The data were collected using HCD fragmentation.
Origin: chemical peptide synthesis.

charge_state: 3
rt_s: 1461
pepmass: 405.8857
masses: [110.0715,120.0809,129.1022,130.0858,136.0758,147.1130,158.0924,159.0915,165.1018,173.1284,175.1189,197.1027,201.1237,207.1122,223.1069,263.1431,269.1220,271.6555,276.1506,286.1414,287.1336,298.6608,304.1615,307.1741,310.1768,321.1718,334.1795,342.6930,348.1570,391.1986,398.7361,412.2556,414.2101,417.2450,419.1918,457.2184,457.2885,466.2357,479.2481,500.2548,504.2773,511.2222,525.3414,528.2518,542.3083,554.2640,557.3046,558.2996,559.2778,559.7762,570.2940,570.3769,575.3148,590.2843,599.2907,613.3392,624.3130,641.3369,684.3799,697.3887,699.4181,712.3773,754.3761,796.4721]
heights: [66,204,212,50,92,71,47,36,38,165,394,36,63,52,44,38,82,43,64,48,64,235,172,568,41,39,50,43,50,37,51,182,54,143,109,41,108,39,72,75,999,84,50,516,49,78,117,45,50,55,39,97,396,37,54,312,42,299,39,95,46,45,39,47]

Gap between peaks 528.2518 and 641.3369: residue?
Gap: 113.0851 | Match: leucine or isoleucine (L/I) | Residue mass: 113.0841

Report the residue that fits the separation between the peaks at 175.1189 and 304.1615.
The interval measures 129.0426 and matches glutamate (E), residue mass 129.0426.

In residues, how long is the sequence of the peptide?
11 residues long.

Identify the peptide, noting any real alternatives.
AGRENLASLER
ID confidence: 0.99

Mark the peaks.
y1 = 175.1189, y2 = 304.1615, y3 = 417.2450, y4 = 504.2773, y5 = 575.3148, b4 = 414.2101, b5 = 528.2518, b6 = 641.3369, b6 2+ = 321.1718, b7 = 712.3773, y1-NH3 = 158.0924, y2-NH3 = 287.1336, y5-H2O = 557.3046, b5-NH3 = 511.2222, b6-NH3 = 624.3130, b8-H2O 2+ = 391.1986, a5 = 500.2548, a6 = 613.3392, a7 = 684.3799, internal SL-CO = 173.1284, internal SL = 201.1237, internal GREN = 457.2184

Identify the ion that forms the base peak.
The ion y4 gives the peak at m/z 504.2773; it corresponds to the last 4 residues (SLER), charge 1+.